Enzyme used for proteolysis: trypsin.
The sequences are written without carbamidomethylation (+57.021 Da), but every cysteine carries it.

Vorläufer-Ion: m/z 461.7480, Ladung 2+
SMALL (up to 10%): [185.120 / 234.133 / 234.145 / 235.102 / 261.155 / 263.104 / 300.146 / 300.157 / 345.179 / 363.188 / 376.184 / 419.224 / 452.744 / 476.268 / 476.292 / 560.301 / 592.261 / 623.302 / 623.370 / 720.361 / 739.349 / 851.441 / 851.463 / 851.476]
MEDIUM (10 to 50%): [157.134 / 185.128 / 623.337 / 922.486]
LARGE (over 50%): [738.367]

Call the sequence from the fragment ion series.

Converting the precursor at m/z 461.7480 (2+) to neutral mass gives 921.481 Da.

y-ion ladder, read starting at the C-terminus, from H2O plus a proton (19.018):
y2 234.145: +215.127 = a gap (could be K + S, in either order)
y3 363.188: +129.043 = E
y4 476.268: +113.080 = L/I
y5 623.337: +147.069 = F
y6 738.367: +115.030 = D
y7 851.441: +113.074 = L/I
What is left from the last y ion to MH+: 71.05 = A

Start at 1.007 (a proton) and follow the b series from the N-terminus:
b2 185.128: +184.121 = a gap (could be A + L/I, in either order)
b3 300.157: +115.029 = D
b5 560.301: +260.144 = a gap (could be F + L/I, in either order)
(MH+ - H2O) less the final b ion: 344.18 = a stretch that the mass alone does not identify

The steps fix ALDFLE[215.127], where a mass stands for residues that they leave open. Any L could be I.

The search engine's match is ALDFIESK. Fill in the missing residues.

- SK: calculated 215.127, observed 215.127
Its calculated mass is 921.481 Da, and the precursor gives 921.481.

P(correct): 99%
Fragment ions: a2 at 157.134, b2 at 185.128, y2 at 234.145, int DF at 263.104, b3 at 300.157, y3-H2O at 345.179, y3 at 363.188, int LDF at 376.184, prec-H2O^2+ at 452.744, y4 at 476.268, b5 at 560.301, y5 at 623.337, y6-H2O at 720.361, y6 at 738.367, y7 at 851.441, prec at 922.486